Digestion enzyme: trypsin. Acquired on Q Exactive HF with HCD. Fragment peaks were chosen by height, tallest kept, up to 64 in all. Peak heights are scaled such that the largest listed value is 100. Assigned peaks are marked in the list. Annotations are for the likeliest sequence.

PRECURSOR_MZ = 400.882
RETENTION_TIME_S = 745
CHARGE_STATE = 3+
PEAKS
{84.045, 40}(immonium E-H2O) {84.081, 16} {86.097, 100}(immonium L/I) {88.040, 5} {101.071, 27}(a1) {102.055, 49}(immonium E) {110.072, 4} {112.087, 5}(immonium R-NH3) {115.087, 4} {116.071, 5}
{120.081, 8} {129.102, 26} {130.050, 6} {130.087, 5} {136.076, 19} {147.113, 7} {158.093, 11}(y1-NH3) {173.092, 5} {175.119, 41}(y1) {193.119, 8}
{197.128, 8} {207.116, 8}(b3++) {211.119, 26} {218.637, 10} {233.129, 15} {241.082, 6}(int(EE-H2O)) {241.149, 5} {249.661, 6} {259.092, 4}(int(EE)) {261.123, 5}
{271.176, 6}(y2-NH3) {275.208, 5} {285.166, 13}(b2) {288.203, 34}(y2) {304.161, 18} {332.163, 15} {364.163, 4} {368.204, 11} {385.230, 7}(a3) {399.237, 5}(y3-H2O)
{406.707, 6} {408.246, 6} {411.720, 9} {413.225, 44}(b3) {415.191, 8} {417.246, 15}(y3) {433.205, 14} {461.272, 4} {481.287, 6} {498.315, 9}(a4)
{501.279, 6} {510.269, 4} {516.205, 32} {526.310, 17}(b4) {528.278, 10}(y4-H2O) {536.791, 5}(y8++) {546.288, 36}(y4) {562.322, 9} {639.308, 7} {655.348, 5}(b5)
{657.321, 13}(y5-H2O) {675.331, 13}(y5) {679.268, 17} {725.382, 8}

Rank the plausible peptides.
1. (cam)-ARQLEEELR | 85%

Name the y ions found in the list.
y1, y2, y3, y4, y5 and y8.

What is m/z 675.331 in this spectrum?
The signal at m/z 675.331 is annotated y5: the last 5 residues (EEELR), charge 1+.

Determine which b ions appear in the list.
b2, b3, b4 and b5.